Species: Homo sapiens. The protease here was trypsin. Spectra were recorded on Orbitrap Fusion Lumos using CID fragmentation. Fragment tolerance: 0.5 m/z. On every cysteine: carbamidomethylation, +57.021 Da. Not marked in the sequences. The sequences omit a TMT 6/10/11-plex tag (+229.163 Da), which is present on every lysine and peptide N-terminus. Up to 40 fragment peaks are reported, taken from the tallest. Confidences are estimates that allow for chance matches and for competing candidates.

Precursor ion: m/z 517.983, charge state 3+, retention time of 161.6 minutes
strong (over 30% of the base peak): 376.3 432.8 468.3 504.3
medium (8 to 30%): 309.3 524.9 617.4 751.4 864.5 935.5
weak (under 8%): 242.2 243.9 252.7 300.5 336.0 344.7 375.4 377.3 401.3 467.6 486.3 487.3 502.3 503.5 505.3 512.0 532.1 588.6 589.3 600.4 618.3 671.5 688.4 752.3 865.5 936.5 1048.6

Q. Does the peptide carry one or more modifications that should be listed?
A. No modification to report.

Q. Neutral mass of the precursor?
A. Subtract 1.00728 from the m/z and multiply the result by 3: 1550.927 Da.

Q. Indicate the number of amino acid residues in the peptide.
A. 9 amino acid residues.

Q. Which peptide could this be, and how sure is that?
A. NPFYLALQK (confidence 99%)

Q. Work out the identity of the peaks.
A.
376.3 → y1
504.3 → y2
252.7 → y2^2
617.4 → y3
309.3 → y3^2
688.4 → y4
344.7 → y4^2
401.3 → y5^2
751.4 → b4
864.5 → b5
432.8 → b5^2
935.5 → b6
468.3 → b6^2
1048.6 → b7
524.9 → b7^2
486.3 → y2-H2O
487.3 → y2-NH3
600.4 → y3-NH3
512.0 → precursor-H2O^3
377.3 → y1 13C
505.3 → y2 13C
618.3 → y3 13C
752.3 → b4 13C
865.5 → b5 13C
936.5 → b6 13C

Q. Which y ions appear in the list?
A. y1, y2, y3, y4 and y5.